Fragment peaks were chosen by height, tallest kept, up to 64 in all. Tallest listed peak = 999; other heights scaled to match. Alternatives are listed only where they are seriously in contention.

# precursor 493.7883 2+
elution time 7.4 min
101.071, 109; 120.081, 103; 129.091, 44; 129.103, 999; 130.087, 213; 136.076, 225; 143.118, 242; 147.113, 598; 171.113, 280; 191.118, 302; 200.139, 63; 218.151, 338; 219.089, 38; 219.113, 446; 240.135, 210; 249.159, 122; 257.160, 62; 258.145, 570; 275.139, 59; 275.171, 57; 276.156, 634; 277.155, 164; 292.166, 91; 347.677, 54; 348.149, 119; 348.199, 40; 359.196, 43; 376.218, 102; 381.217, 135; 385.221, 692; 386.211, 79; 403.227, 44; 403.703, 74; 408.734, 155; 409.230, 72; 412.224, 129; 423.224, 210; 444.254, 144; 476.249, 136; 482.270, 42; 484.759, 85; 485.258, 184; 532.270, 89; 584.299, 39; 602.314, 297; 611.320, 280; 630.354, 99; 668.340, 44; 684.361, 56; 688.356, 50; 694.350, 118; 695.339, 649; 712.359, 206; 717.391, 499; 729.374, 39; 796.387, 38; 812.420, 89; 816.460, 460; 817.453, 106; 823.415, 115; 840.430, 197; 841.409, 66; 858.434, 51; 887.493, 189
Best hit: VAVSTRPEK - 99%
PTMs: none
Formula: C42H75N13O14
Theoretical neutral mass: 985.5556 Da
Precursor mass error: +6.5 ppm
Matched intensity: 43%
Backbone bonds with an ion: 6 of 8
Taxon: Nitratidesulfovibrio vulgaris
Order taken from the database: T5-P7
Fragment ions: 129.103 is y1-H2O; 130.087 is y1-NH3; 143.118 is a2; 147.113 is y1; 171.113 is b2; 258.145 is y2-H2O; 276.156 is y2; 359.196 is y6²⁺; 408.734 is y7²⁺; 412.224 is b8-NH3²⁺; 444.254 is y8²⁺; 630.354 is y5; 717.391 is y6; 816.460 is y7; 887.493 is y8

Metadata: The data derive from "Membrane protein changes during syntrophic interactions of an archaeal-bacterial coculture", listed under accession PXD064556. Organisms in this study: Nitratidesulfovibrio vulgaris str. Hildenborough and Methanococcus maripaludis S2. Recorded for this sample: material: whole cells; medium: CCMA medium, anaerobic, 37 °C; time: stationary phase. For digestion, trypsin was used. These are HCD spectra acquired on Orbitrap Exploris 480.